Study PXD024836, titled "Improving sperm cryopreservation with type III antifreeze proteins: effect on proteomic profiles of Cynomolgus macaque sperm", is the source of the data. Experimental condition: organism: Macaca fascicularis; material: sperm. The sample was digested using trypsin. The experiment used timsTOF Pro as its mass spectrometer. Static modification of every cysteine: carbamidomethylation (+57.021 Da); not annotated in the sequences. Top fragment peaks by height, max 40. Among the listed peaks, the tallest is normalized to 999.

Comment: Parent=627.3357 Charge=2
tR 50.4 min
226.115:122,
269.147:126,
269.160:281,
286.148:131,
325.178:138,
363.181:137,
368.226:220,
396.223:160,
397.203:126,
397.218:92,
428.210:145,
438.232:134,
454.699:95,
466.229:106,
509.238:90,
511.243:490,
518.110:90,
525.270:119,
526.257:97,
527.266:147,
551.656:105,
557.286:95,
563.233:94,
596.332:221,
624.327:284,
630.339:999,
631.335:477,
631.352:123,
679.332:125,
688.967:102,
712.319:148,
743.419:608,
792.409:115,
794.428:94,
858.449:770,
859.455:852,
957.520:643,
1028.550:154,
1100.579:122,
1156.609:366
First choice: PGAAVDLPAVSEK - 99%
Formula: C55H92N14O19 | Monoisotopic mass: 1252.6663 Da | Precursor mass error: -7.5 ppm | Bonds covered: 8 of 12 | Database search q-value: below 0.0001 | Precursor neutral mass: 1252.657 Da | Termini: one end was not made by the enzyme
Ion assignments:
226.12,b3
363.18,y3
368.23,a5
396.22,b5
397.20,internal-DLPA
511.24,b6
596.33,a7
624.33,b7
630.34,y6
743.42,y7
792.41,b9
858.45,y8
957.52,y9
1028.55,y10
1156.61,y12